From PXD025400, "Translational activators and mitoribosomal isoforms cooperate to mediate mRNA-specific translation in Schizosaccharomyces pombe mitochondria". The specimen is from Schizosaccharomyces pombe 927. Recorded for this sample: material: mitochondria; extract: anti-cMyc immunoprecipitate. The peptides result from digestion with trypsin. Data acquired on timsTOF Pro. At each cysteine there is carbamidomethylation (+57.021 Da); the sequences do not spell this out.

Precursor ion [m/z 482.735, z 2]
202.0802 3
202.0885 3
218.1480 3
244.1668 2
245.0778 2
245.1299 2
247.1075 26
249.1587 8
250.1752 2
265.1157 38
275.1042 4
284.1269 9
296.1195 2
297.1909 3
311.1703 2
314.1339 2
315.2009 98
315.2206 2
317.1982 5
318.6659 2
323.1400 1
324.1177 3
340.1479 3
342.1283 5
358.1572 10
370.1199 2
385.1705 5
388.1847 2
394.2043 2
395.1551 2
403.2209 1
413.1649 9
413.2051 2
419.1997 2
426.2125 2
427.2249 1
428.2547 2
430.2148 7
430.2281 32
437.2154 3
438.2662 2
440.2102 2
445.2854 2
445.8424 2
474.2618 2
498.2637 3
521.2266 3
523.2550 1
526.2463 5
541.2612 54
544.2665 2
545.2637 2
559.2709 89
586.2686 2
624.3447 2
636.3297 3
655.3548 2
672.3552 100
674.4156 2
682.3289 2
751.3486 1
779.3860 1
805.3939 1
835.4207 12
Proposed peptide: EYIEDPAK, confident
Modifications: none
Formula: C43H65N9O16
Monoisotopic mass: 963.4549 Da
Matched intensity: 77%
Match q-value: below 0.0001
Taxon: Schizosaccharomyces pombe
Measured neutral mass: 963.455 Da
Order not shown by the fragments: A7-K8
Assignments: y2 218.15, int ED 245.08, a2 265.12, b2-H2O 275.10, y3-H2O 297.19, y3 315.20, int EDP-H2O 324.12, int IED-H2O 340.15, int EDP 342.13, int IED 358.16, b3-H2O 388.18, int EDPA 413.16, y4-NH3 413.21, y4 430.23, int YIED 521.23, y5-H2O 541.26, y5 559.27, y6 672.36, y7 835.42